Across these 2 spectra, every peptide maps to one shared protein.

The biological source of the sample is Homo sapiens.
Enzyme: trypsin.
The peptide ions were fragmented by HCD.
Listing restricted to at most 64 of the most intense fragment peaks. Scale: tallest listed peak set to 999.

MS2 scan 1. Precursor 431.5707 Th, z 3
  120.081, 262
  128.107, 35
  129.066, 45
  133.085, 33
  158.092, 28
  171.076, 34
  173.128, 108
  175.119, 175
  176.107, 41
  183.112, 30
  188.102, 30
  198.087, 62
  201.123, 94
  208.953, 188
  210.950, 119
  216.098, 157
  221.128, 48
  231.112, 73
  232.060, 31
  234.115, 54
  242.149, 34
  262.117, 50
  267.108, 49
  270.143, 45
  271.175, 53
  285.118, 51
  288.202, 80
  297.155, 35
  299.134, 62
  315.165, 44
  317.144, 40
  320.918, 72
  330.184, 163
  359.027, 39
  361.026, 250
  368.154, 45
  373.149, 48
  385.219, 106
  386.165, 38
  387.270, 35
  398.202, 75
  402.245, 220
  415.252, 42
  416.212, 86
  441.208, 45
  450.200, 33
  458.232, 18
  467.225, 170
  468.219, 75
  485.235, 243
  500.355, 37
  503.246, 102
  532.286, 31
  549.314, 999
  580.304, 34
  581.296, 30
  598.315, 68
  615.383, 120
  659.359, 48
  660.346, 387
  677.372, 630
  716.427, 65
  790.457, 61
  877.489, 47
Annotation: [(120.081, "immonium F"), (158.092, "y1-NH3"), (173.128, "a2"), (175.119, "y1"), (183.112, "b2-H2O"), (188.102, "internal TN-CO"), (198.087, "internal TN-H2O"), (201.123, "b2"), (216.098, "internal TN"), (242.149, "internal IQ"), (262.117, "internal FN"), (271.175, "y2-NH3"), (288.202, "y2"), (297.155, "b3-H2O"), (299.134, "internal TNT-H2O"), (315.165, "b3"), (317.144, "internal TNT"), (385.219, "y3-NH3"), (398.202, "b4-H2O"), (402.245, "y3"), (416.212, "b4"), (485.235, "b5-H2O"), (503.246, "b5"), (532.286, "y4-NH3"), (549.314, "y4"), (598.315, "b6-H2O"), (660.346, "y5-NH3"), (677.372, "y5"), (790.457, "y6"), (877.489, "y7")]
Rank 1: VTNTSIQFNLR (0.99)

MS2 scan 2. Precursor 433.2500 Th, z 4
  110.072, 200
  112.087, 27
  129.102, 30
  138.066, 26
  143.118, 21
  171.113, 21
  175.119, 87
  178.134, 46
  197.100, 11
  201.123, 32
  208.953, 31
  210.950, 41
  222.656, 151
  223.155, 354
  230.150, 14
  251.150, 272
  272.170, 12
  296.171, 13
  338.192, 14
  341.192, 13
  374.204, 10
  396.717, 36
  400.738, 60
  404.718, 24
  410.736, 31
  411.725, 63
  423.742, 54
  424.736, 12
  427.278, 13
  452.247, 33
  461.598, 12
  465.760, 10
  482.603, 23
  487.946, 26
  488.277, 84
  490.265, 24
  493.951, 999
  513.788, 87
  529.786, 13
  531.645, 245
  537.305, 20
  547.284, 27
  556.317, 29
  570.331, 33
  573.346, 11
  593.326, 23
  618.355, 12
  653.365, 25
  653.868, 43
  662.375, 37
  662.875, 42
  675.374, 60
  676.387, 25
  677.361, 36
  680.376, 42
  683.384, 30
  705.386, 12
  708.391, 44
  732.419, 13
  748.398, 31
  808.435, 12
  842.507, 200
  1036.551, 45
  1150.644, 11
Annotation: [(110.072, "immonium H"), (112.087, "immonium R-NH3"), (175.119, "y1"), (222.656, "y3 2+"), (223.155, "a2"), (251.150, "b2"), (296.171, "b5 2+"), (341.192, "internal PSR"), (400.738, "y6 2+"), (427.278, "y3-NH3"), (461.598, "y11 3+"), (465.760, "b8 2+"), (493.951, "y12 3+"), (513.788, "y8 2+"), (529.786, "b9 2+"), (531.645, "y13 3+"), (556.317, "y4-NH3"), (570.331, "y9 2+"), (573.346, "y4"), (680.376, "internal PSRLPE"), (683.384, "y11-NH3 2+")]
Rank 1: HLPSRLPEQVELRR (0.99)

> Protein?
Patatin-like phospholipase domain-containing protein 2 (PNPLA2, Q96AD5).

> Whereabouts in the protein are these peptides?
VTNTSIQFNLR (207-217), HLPSRLPEQVELRR (388-401).

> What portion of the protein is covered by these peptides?
5% of the sequence (25 out of 504 residues).